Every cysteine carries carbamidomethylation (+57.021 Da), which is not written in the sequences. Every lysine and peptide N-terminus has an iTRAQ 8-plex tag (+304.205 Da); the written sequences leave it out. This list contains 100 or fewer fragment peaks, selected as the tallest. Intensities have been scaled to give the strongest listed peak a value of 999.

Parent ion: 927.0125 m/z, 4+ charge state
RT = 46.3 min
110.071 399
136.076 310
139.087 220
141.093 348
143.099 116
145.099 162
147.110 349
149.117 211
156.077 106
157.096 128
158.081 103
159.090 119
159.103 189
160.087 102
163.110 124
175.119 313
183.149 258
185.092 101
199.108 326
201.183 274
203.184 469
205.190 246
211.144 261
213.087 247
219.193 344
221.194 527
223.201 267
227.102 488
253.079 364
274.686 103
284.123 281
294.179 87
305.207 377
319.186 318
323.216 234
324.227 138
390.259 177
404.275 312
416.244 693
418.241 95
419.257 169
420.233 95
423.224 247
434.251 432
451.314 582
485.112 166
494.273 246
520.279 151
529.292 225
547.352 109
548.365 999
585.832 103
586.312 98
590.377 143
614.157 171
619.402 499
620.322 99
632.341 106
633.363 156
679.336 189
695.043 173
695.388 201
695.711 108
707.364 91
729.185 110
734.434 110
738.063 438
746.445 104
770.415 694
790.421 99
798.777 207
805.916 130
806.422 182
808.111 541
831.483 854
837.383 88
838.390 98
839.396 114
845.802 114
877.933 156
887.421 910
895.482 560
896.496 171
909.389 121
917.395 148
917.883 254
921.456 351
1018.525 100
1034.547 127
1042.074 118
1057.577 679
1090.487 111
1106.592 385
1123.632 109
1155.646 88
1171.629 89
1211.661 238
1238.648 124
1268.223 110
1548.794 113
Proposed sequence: EWSVDIHGEKPPVEPIILPEPDAPK (probable)
Mods: only the fixed ones | Molecular formula: C150[13C]21H270N39[15N]3O48 | Error: -10.4 ppm | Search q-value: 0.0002 | Protein's organism: Penaeus vannamei | Observed mass: 3704.021 Da
Fragment assignments: imm H at 110.071; imm W at 159.090; internal-PI-CO at 183.149; internal-PD-CO at 185.092; internal-EP-CO at 199.108; internal-PI at 211.144; internal-PD at 213.087; internal-EP at 227.102; y2^2 at 274.686; internal-PDA at 284.123; internal-PPV at 294.179; internal-PII at 324.227; y5^2 at 416.244; internal-PPVE at 423.224; b1 at 434.251; y1 at 451.314; y7-H2O^2 at 520.279; y7^2 at 529.292; y2 at 548.365; y8^2 at 585.832; b7^2 at 586.312; y3 at 619.402; b2 at 620.322; y9-H2O^2 at 633.363; b9^2 at 679.336; b13^3 at 695.043; b3 at 707.364; y4 at 734.434; b14^3 at 738.063; b15^3 at 770.415; b4 at 806.422; b16^3 at 808.111; y5 at 831.483; b17^3 at 845.802; b10^2 at 895.482; b5 at 921.456; b6 at 1034.547; b13^2 at 1042.074; y7 at 1057.577; b14^2 at 1106.592; b16^2 at 1211.661; b17^2 at 1268.223

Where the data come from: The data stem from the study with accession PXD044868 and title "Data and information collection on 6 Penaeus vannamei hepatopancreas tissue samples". The analysed material came from Penaeus vannamei. The sample: material: hepatopancreas; treatment: white spot syndrome virus infection; time: 12 h post infection. Digestion: trypsin. Instrument for these spectra: Q Exactive HF.